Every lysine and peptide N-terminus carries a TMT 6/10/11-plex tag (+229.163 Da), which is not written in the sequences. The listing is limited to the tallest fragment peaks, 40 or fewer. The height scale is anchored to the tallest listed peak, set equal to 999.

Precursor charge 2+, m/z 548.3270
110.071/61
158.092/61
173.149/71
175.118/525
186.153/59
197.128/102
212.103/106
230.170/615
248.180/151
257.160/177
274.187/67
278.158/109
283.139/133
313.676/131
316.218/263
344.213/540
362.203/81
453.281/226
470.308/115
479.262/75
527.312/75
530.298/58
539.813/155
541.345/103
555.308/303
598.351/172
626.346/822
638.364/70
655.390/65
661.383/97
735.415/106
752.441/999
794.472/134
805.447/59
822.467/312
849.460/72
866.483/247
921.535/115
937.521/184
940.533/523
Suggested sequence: NPNAPVVR
Confidence: very high, 99%
Lower-ranked matches: none found
PTMs: only the fixed ones
Elemental formula: C45[13C]4H83N14[15N]O13
Calculated mass: 1094.6399 Da
Precursor mass error: -0.4 ppm
Source protein: Pleckstrin homology domain containing A5 (PLEKHA5, A0A8C0Z3B5)
Residues: 166-173
Organism: Canis lupus
Assigned peaks: 175.118 y(1) +R, 274.187 y(2) +V, 470.308 y(4) +PV, 541.345 y(5) +A, 655.390 y(6) +N, 752.441 y(7) +P, 344.213 b(1) +N, 555.308 b(3) +PN, 626.346 b(4) +A, 822.467 b(6) +PV, 921.535 b(7) +V, 158.092 y(1)-17, 257.160 y(2)-17, 453.281 y(4)-17, 638.364 y(6)-17, 735.415 y(7)-17, 805.447 b(6)-17, 316.218 a(1), 527.312 a(3), 598.351 a(4), 794.472 a(6), 539.813 p-17(2+), 197.128 int. PV, 212.103 int. PN, 283.139 int. PNA, 479.262 int. PNAPV, 230.170 tag ion

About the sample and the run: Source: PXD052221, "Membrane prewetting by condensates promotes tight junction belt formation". Material from Canis lupus familiaris was analysed. Conditions of this sample: strain: MDCK-II. Protease used: trypsin. The instrument used was Orbitrap Fusion Lumos.